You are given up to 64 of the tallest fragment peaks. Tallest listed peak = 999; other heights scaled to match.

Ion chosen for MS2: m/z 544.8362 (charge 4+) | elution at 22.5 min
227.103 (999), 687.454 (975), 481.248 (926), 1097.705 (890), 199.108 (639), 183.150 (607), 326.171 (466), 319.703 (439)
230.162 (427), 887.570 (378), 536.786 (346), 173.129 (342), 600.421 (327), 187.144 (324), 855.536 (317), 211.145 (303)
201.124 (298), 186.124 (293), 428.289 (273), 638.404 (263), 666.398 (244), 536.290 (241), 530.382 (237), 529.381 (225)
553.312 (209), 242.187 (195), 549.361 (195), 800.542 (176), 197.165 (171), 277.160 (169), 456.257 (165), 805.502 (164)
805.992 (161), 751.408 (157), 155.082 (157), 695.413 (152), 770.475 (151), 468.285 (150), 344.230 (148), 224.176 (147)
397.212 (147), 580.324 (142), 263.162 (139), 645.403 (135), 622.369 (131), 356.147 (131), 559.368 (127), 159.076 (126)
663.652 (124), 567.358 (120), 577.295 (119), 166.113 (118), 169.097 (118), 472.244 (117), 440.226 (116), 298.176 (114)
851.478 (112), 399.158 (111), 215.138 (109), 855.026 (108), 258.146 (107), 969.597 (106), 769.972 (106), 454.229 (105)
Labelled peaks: 529.38 [y4], 600.42 [y5], 687.45 [y6], 344.23 [y6++], 800.54 [y7], 887.57 [y8], 1097.71 [y10], 549.36 [y10++], 769.97 [y15++], 805.50 [y16++], 855.03 [y17++], 242.19 [b2], 468.29 [b4], 567.36 [b5], 319.70 [b6++], 695.41 [b7], 224.18 [b2-H2O], 580.32 [b12-NH3++], 298.18 [internal-PLS], 326.17 [internal-PEV], 397.21 [internal-PEVA], 454.23 [internal-PEVAG], 770.48 [y15++ 13C]
Best match: KLPEVAGAQGKPLSISALRLK
Certainty: very strong, 99%
Could also be: -
Mods: none | Elemental formula: C98H174N28O27 | Error: +2.5 ppm | Bonds covered: 11 of 20 | Protein's organism: Nitrospira moscoviensis

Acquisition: The sample analysed here came from Nitrospira moscoviensis. Recorded for this sample: strain: M-1; genome: NZ_CP011801.1; material: cells; medium: NOB mineral salts medium with nitrite; setting: membrane bioreactor, steady state; extract: membrane protein fraction (DDM solubilised). Proteins were proteolysed with trypsin. Instrument for these spectra: Q Exactive.